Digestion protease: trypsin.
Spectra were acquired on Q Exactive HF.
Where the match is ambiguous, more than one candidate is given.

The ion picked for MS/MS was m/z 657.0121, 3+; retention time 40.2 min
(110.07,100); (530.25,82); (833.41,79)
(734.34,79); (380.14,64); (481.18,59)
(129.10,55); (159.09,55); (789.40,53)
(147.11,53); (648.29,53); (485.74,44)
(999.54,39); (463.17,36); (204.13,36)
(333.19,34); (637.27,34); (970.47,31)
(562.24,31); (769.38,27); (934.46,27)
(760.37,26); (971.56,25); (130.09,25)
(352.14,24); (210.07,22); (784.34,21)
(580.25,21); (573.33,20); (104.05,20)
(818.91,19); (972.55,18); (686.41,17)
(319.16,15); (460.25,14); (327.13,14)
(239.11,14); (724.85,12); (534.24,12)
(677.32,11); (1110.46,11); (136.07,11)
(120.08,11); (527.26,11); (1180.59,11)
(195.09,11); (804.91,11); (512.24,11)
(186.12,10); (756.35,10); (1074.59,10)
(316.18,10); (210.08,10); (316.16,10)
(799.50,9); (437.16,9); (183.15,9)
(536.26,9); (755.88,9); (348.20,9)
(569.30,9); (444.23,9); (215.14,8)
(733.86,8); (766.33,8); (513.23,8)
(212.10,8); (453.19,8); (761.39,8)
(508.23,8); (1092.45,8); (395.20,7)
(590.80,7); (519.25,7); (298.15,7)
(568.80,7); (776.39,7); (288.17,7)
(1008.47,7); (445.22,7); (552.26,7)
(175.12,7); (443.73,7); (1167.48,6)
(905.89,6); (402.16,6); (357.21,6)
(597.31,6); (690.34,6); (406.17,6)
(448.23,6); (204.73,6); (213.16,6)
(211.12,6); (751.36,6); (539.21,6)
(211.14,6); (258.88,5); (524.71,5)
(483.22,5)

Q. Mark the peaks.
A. Imm-H at 110.07, y8 at 833.41, y1-H2O at 129.10, Imm-W at 159.09, b6 at 789.40, y1 at 147.11, y9++ at 485.74, b8 at 999.54, y2 at 333.19, y9 at 970.47, b14++ at 769.38, b14-H2O++ at 760.37, y1-NH3 at 130.09, Imm-M at 104.05, b15++ at 818.91, b13-H2O++ at 724.85, Imm-Y at 136.07, y11 at 1180.59, y2-NH3 at 316.16, int PIH at 348.20, b9++ 13C at 569.30, b13++ at 733.86, y14++ at 761.39, b6++ at 395.20, y11++ at 590.80, b9++ at 568.80, y7 at 776.39, b7++ at 443.73, b10++ at 597.31, b12++ at 690.34, b3 at 448.23

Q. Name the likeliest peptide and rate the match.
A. QRYPIMPIHGEGSAVWK (confidence 99%)

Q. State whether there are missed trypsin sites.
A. 1 altogether: after R2.